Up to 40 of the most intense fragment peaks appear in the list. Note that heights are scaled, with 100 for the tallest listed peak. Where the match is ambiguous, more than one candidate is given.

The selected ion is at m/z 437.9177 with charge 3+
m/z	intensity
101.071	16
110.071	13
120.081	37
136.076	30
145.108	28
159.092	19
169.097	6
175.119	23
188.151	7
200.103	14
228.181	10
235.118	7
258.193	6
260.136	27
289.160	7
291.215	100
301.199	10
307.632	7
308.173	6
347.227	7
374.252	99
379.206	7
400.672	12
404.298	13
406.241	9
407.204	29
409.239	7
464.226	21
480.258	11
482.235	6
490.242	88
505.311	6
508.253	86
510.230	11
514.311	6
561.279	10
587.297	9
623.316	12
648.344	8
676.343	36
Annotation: 291.215 is y1+ | 406.241 is y2+ | 505.311 is y3+ | 260.136 is b1+ | 510.230 is b3+ | 623.316 is b4+ | 676.343 is b5-H2O+ | 482.235 is a3+ | 136.076 is immonium Y | 145.108 is intact tag
Best hit: [iTRAQ4plex]-DSYLALVDK[iTRAQ4plex], 99%
PTMs: an iTRAQ 4-plex tag on the N-terminus and an iTRAQ 4-plex tag on K9; Elemental formula: C54[13C]6H98N12[15N]2O18; Mass error: -1.0 ppm; Intensity explained: 31%; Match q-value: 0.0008; Protein: Alsin (Als2, Q920R0); Location: 672-680; Protein's organism: Mus musculus; Observed mass: 1310.731 Da; Residues whose order the peaks leave open: S2-Y3, A5-L6

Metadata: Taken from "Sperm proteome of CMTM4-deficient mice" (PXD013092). Material from Mus musculus was analysed. Sample details: material: sperm; itraq mix: Cmtm4 knockout and wild type. Digestion: trypsin. Spectrometer: Q Exactive.